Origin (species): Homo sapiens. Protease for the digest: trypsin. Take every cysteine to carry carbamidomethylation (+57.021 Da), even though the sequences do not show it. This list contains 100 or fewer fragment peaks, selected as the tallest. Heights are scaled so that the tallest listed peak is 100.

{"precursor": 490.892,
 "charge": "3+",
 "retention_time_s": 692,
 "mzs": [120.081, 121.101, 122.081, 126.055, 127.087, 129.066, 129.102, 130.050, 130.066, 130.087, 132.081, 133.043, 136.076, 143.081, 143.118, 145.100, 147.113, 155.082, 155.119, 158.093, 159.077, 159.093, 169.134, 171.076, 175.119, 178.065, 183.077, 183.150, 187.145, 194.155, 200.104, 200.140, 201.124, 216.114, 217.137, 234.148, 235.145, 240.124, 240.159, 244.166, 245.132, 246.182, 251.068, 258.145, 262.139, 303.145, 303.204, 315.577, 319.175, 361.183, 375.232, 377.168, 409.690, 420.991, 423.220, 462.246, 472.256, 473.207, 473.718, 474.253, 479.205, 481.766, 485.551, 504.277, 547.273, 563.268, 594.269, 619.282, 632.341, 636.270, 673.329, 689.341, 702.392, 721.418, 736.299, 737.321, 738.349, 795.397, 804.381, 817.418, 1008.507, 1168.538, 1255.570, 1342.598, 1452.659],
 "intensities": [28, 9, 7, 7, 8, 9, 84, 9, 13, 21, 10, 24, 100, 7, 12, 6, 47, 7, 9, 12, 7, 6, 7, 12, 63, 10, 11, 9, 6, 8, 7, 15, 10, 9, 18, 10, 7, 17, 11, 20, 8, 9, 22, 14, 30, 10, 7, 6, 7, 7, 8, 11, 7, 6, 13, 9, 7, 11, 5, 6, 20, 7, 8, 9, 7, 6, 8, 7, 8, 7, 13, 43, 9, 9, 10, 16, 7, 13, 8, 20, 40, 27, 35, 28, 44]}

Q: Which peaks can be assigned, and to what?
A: y1 +R = 175.119, y3 +GS = 319.175, y4 +C = 479.205, y6 +PI = 689.341, y8 +YR = 1008.507, y9 +C = 1168.538, y10 +S = 1255.570, y11 +S = 1342.598, y1-NH3 = 158.093, y10-H2O^2+ = 619.282, Imm-C(cam) = 133.043, Imm-Y = 136.076

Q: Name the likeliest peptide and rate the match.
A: QSSCYRPICGSR (0.99)

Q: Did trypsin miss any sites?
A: Zero.

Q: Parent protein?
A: Keratin-associated protein 13-4 (KRTAP13-4, Q3LI77), residues 143 to 154.